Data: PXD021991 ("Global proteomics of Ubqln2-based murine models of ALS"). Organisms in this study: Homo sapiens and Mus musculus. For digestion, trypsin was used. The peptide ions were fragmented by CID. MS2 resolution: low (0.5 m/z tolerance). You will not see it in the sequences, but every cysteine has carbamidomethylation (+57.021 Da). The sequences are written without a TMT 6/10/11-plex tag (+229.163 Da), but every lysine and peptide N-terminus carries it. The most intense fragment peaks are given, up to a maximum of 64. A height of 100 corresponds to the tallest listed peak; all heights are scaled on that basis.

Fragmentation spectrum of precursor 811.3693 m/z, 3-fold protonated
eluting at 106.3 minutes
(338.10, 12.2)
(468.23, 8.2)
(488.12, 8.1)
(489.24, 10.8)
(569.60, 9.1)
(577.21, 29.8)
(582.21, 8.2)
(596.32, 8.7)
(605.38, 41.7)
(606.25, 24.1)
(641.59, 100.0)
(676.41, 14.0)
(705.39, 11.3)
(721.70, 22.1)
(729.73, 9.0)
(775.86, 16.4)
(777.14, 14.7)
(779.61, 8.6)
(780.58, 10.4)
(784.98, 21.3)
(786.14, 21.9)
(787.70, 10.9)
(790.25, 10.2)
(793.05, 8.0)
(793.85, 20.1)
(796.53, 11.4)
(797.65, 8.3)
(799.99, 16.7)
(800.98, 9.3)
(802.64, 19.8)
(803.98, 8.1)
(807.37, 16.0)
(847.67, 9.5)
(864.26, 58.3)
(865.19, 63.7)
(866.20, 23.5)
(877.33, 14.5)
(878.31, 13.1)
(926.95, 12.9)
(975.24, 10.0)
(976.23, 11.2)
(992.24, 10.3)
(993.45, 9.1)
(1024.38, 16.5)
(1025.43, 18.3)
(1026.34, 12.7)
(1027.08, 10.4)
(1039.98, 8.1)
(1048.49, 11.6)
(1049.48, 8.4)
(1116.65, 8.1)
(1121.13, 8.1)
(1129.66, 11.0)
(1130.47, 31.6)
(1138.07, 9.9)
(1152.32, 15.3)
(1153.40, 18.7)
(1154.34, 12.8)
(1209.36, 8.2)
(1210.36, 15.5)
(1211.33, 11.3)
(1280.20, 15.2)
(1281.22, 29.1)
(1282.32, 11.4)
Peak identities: y2 +YR at 338.10 | y4 +DE at 582.21 | y6 +PQ at 807.37 | y7 +G at 864.26 | y8 +Q at 992.24 | y9 +C at 1152.32 | y12++ +GAA at 676.41 | b2 +VC at 489.24 | b6 at 877.33 | b7 +F at 1024.38 | b10++ +GGA at 605.38 | b13++ +ACQ at 784.98 | b19++ at 1129.66 | y6-NH3 at 790.25 | b10-H2O++ at 596.32 | b13-H2O++ at 775.86
Candidate: VCSGPFFGGAACQGPQDEYR
Confidence in the match: 99%
Molecular formula: C102[13C]4H155N28[15N]O33S2 | Calculated monoisotopic mass: 2431.0888 Da | Error: -1.1 ppm | Intensity explained: 26% | Backbone bonds with an ion: 12 of 19 | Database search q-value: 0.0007